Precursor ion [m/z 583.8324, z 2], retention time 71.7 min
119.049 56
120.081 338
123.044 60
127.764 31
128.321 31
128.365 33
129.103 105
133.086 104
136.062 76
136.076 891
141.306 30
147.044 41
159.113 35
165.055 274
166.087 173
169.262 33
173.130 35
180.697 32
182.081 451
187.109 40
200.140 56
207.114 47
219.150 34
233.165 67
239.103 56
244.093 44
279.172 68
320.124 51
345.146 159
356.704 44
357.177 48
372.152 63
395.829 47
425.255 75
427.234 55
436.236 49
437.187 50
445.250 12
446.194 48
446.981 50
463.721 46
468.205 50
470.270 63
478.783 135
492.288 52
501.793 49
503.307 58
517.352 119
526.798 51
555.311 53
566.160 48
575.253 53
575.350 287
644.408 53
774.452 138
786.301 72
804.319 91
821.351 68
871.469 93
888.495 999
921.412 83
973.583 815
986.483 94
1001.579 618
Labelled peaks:
- 166.087: y1
- 279.172: y2
- 517.352: b4
- 774.452: b6
- 888.495: b7
- 1001.579: b8
- 871.469: b7-NH3
- 436.236: b7-NH3++
- 492.288: b8-H2O++
- 973.583: a8
- 357.177: internal ENI
- 372.152: internal QEN
- 120.081: immonium F
Leading candidate: KKFIQENIF 0.95
PTMs: none
Elemental formula: C56H87N13O14
Calculated mass: 1165.6495 Da
Mass error: +0.6 ppm
Intensity explained: 44%
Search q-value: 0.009
From protein: Protein disulfide-isomerase A3 (PDIA3, P30101)
Position in protein: 233-241
Protein's organism: Homo sapiens
Precursor neutral mass: 1165.650 Da
Order not shown by the fragments: K1-I4, Q5-E6

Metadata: Sample origin: Homo sapiens. Recorded for this sample: material: primary tumor tissue (colon); clinical group: colorectal adenocarcinoma; extract: HLA class I peptides (W6/32 immunoprecipitation). Protease: none. Instrument: Orbitrap Ascend.